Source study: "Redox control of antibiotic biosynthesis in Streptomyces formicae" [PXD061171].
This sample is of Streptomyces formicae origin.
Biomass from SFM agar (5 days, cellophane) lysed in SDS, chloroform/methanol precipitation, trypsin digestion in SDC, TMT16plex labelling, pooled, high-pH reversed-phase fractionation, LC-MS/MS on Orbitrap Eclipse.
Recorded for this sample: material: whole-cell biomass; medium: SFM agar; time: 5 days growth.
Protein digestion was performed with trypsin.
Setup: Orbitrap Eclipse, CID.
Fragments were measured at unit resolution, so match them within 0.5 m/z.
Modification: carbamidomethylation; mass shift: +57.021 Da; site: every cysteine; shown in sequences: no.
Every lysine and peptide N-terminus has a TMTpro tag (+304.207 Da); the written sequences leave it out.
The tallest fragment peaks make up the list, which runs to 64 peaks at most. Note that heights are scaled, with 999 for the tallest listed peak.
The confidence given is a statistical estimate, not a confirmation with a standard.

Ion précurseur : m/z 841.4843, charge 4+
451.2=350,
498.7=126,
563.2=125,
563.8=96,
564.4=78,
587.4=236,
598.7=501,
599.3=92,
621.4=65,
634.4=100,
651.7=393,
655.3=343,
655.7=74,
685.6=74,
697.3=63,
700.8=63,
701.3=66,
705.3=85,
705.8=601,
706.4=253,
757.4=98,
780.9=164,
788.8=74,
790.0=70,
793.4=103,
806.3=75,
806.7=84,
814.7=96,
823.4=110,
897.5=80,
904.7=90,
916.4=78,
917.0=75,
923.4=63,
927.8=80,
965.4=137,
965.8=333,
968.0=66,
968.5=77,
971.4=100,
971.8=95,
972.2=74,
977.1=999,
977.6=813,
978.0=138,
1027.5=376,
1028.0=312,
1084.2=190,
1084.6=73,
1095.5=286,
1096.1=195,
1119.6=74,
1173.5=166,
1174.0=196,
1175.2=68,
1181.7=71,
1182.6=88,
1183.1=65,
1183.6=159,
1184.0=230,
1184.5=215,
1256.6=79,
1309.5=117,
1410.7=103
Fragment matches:
451.2	y1
564.4	y2
651.7	y3
587.4	y8++
977.1	y15++
1027.5	y16++
685.6	y16+++
1084.2	y17++
1119.6	y18++
1184.5	y19++
971.4	y24+++
897.5	b5
1309.5	b9
1410.7	b10
1095.5	b17++
1173.5	b18++ or y8
Best hit: M[Oxidation]TTQDVEAITPQTLINIRPVVASIK
Chance of being right: 0.99
Modifications: oxidation on M1
Formula: C136[13C]14H258N34[15N]4O45S
Calculated mass: 3361.9140 Da
Intensity explained: 35%